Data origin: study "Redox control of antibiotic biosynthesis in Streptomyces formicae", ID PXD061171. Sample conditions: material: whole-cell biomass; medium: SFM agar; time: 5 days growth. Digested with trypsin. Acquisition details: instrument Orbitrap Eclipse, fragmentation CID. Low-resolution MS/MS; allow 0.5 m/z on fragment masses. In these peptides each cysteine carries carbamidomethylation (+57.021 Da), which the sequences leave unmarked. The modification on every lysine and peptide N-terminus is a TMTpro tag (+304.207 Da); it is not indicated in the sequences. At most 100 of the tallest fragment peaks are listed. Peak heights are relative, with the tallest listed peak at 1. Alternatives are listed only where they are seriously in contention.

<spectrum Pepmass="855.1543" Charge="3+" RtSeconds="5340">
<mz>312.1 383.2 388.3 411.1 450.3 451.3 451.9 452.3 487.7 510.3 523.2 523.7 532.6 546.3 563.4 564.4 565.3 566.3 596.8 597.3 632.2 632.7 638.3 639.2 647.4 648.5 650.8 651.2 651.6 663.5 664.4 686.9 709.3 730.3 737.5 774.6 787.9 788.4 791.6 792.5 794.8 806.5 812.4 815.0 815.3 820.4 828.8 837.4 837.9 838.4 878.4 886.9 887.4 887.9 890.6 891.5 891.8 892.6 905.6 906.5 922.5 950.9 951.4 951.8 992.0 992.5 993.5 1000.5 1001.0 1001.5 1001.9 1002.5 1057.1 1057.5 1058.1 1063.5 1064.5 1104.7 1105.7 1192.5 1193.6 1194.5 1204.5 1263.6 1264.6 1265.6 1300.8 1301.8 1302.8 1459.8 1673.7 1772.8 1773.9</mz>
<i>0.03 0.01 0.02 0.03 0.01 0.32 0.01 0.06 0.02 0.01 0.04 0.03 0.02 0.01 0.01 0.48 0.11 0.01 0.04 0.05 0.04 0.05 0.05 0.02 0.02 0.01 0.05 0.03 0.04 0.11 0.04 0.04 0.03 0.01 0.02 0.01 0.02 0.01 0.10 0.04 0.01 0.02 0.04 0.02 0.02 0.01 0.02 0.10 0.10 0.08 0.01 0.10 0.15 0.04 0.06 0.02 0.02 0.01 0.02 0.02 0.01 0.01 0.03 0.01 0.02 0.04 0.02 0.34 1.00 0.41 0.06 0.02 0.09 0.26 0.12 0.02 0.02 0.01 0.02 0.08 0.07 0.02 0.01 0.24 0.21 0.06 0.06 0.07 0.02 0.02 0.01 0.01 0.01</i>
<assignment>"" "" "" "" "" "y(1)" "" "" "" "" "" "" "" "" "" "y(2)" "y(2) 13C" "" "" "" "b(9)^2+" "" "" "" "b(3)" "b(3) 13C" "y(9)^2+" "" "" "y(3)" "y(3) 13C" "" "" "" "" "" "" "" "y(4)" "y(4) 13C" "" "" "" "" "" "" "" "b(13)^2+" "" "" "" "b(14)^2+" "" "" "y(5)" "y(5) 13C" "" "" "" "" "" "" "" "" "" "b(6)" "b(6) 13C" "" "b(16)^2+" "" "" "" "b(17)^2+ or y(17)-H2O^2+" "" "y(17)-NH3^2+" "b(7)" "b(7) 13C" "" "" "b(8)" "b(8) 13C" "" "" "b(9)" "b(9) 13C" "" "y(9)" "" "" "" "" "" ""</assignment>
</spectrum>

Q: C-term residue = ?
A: Lysine (K)

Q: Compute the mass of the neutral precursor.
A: First m/z − 1.00728, then × 3: 2562.441 Da.

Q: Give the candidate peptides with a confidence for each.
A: QTIEESAEAPVDVVQVLK (almost certain, 99%)

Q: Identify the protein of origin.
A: Inositol-1-phosphate synthase (KY5_4044, A0A291QBR0), residues 106 to 123.

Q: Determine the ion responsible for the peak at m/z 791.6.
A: m/z 791.6 is y(4): the last 4 residues (QVLK), charge 1+.

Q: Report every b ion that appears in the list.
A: b3, b6, b7, b8, b9, b13, b14 and b16.